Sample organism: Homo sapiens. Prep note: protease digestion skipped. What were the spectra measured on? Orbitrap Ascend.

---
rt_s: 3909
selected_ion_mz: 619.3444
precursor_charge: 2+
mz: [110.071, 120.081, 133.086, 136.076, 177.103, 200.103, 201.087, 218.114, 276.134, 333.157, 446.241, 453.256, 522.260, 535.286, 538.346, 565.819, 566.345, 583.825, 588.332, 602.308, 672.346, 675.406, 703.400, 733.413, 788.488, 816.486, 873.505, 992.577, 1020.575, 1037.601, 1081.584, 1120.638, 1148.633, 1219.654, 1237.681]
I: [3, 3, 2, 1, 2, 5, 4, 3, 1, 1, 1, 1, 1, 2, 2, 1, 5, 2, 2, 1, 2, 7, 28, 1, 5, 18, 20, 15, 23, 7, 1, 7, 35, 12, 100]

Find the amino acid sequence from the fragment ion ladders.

Precursor m/z 619.3444, charge 2+, neutral mass 1236.674 Da.

Starting from water plus a proton (19.018), the y series reads from the C-terminus:
y2 218.114: +199.096 = tentatively A + Q, order unknown
y(n) 535.286: +317.172 = a gap, left open
y(n) 672.346: +137.060 = H
y(n) 1081.584: +409.238 = a gap, left open
Step from the final y ion to the whole peptide (MH+): 156.10 = R

b fragments, read from the N-terminus, starting with one proton (1.007):
b(n) 453.256: +452.249 = a gap, left open
b(n) 566.345: +113.089 = L/I
b(n) 703.400: +137.055 = H
b(n) 816.486: +113.086 = L/I
b(n) 873.505: +57.019 = G
b(n) 1020.575: +147.070 = F
b(n) 1148.633: +128.058 = Q
From the final b ion to the full peptide (MH+, water subtracted): 71.04 = A

From b 453.256, y 1081.584 and the neutral mass: 296.15 = a gap, left open

Putting the steps together: R<gap 296.15>LHLGFQA. This is not a full sequence. L = Leu or Ile.

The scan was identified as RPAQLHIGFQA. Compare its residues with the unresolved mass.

PAQ weighs 296.148, for the gap of 296.15.
Peptide mass: 1236.673 Da (calculated).

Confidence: high, 99%
Matched peaks:
m/z 110.071: imm H
m/z 120.081: imm F
m/z 200.103: y2-H2O
m/z 201.087: y2-NH3
m/z 218.114: y2
m/z 276.134: internal-FQ
m/z 333.157: internal-GFQ
m/z 446.241: internal-IGFQ
m/z 453.256: b4
m/z 535.286: y5
m/z 538.346: a5
m/z 565.819: b10-H2O^2
m/z 566.345: b5
m/z 672.346: y6
m/z 675.406: a6
m/z 703.400: b6
m/z 788.488: a7
m/z 816.486: b7
m/z 873.505: b8
m/z 992.577: a9
m/z 1020.575: b9
m/z 1081.584: y10
m/z 1120.638: a10
m/z 1148.633: b10
m/z 1237.681: prec